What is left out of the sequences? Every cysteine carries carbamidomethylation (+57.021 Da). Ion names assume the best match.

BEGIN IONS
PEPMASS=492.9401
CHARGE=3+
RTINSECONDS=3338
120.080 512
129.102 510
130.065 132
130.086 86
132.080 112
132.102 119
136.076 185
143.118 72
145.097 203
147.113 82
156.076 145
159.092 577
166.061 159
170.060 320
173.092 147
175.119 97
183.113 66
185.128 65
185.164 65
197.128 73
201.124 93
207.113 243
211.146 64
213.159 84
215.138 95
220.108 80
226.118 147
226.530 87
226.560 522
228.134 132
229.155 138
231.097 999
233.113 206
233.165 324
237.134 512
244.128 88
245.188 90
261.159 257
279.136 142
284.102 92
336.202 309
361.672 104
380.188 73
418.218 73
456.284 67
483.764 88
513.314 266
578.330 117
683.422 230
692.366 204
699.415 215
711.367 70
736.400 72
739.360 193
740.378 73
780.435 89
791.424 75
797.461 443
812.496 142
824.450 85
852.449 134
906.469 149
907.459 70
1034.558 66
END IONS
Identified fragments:
231.097  y2
237.134  b2
336.202  b3
578.330  b5
692.366  b6
906.469  b8
1034.558  b9
456.284  internal DKVI
Assignment: VHVIENVDKVIPD
Confidence: near certain
Alternative assignments: none found
Modified residues: none
Monoisotopic mass: 1475.7984 Da
Error: +0.1 ppm
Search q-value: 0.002
From protein: Probable 2,3-bisphosphoglycerate-independent phosphoglycerate mutase (apgM, A0ABX5QQ66)
Protein positions: 311-323
Species: Fervidobacterium changbaicum
Precursor neutral mass: 1475.798 Da

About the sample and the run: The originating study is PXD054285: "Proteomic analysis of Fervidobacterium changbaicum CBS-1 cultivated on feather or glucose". Organism of origin: Fervidobacterium changbaicum. Conditions of this sample: strain: CBS-1; genome: CP026721. Enzyme: trypsin. The measurements were made on Orbitrap Exploris 480.